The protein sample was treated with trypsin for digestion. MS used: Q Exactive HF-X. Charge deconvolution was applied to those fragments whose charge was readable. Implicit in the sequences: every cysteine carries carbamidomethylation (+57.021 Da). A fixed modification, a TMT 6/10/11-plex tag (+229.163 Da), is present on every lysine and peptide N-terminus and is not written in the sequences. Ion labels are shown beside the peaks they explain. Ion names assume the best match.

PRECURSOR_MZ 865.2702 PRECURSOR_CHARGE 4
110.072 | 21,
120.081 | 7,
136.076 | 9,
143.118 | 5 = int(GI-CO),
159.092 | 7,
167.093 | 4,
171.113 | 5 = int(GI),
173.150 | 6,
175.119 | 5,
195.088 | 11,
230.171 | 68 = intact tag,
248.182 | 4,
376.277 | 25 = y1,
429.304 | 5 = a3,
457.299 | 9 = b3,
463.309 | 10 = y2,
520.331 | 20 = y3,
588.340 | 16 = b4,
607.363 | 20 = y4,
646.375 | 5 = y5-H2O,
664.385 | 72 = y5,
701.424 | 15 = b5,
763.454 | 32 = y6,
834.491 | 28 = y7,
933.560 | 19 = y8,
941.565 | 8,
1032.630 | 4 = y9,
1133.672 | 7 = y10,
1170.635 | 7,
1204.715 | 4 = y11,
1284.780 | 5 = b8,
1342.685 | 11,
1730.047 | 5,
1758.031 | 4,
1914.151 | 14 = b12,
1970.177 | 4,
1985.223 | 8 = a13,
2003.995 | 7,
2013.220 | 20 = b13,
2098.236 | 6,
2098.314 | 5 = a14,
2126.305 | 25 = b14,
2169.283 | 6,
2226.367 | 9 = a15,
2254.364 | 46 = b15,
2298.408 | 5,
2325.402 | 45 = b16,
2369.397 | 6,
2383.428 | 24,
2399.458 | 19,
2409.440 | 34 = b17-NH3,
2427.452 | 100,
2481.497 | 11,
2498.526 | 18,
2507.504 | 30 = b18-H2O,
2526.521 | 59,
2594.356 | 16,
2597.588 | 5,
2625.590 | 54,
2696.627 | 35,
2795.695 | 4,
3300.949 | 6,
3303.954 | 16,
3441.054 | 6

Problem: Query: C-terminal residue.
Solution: Lysine (K).

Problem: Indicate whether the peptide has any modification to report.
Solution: Negative.

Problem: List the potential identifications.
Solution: GGIMLPEKSQGKVLQATVVAVGSGSK
Conf.: 99%

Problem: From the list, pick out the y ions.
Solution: y1, y2, y3, y4, y5, y6, y7, y8, y9, y10 and y11.

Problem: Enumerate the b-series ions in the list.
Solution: b3, b4, b5, b8, b12, b13, b14, b15 and b16.

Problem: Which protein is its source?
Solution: 10 kDa heat shock protein, mitochondrial (HSPE1, P61604), residues 29 to 54.